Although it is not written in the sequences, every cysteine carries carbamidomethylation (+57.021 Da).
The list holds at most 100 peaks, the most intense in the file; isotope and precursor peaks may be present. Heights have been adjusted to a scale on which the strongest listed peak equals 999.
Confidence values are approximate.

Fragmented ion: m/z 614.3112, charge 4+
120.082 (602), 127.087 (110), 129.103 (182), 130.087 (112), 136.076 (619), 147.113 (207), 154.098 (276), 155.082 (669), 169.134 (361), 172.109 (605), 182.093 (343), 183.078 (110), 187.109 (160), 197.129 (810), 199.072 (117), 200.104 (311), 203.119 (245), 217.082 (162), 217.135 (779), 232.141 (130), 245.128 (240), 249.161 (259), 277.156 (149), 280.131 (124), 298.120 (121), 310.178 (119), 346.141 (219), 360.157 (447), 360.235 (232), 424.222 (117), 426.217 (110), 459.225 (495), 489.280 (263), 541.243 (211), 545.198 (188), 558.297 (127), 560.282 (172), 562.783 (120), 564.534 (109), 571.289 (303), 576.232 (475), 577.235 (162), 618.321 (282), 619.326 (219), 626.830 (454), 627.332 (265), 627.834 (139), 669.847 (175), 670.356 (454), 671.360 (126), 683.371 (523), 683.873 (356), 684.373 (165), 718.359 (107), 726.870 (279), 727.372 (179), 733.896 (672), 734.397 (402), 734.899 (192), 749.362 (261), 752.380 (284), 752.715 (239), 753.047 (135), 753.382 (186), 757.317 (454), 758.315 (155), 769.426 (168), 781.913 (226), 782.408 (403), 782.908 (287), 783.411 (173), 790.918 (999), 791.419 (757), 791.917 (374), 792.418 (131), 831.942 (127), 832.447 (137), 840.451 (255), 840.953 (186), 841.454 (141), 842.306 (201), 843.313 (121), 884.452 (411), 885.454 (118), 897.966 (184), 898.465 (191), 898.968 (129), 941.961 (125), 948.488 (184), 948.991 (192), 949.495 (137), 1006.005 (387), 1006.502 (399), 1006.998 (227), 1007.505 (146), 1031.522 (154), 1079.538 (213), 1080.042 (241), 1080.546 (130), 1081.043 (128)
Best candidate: QAPFDTDVNTLTRFVMEEGRK
Chance of being right: 99%
Formula: C106H168N30O35S
Error: +6.0 ppm
Intensity explained: 69%
Protein's organism: Homo sapiens
Measured neutral mass: 2453.216 Da
Order not shown by the fragments: Q1-A2, T12-V15, G19-R20
Matched peaks: 120.082 immonium F, 129.103 y1-H2O, 130.087 y1-NH3, 147.113 y1, 172.109 a2, 182.093 b2-H2O, 183.078 b2-NH3, 199.072 int. DT-H2O, 200.104 b2, 217.082 int. DT, 217.135 int. PF-CO, 245.128 int. PF, 280.131 b3-NH3, 360.157 int. PFD, 360.235 y3, 426.217 b4-H2O, 489.280 y4, 541.243 b5-H2O, 564.534 y19^4, 576.232 int. PFDTD, 577.235 int. PFDTD iso1, 618.321 y5, 619.326 y5 iso1, 626.830 y10^2, 627.332 y10^2 iso1, 627.834 y10^2 iso2, 683.371 y11^2, 683.873 y11^2 iso1, 684.373 y11^2 iso2, 733.896 y12^2, 734.397 y12^2 iso1, 734.899 y12^2 iso2, 749.362 y6, 752.380 y19^3, 752.715 y19^3 iso1, 753.047 y19^3 iso2, 753.382 y19^3 iso3, 757.317 b7-H2O, 758.315 b7-H2O iso1, 781.913 y13-H2O^2, 782.408 y13-NH3^2, 782.908 y13-NH3^2 iso1, 783.411 y13-NH3^2 iso2, 790.918 y13^2, 791.419 y13^2 iso1, 791.917 y13^2 iso2, 792.418 y13^2 iso3, 831.942 y14-NH3^2, 832.447 y14-NH3^2 iso1, 840.451 y14^2, 840.953 y14^2 iso1, 841.454 y14^2 iso2, 897.966 y15^2, 898.465 y15^2 iso1, 898.968 y15^2 iso2, 948.488 y16^2, 948.991 y16^2 iso1, 949.495 y16^2 iso2, 1006.005 y17^2, 1006.502 y17^2 iso1, 1006.998 y17^2 iso2, 1007.505 y17^2 iso3, 1079.538 y18^2, 1080.042 y18^2 iso1, 1080.546 y18^2 iso2, 1081.043 y18^2 iso3

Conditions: Material from Homo sapiens was analysed. Recorded for this sample: method: Q Exactive, LC-MS/MS. Precursors were fragmented using HCD.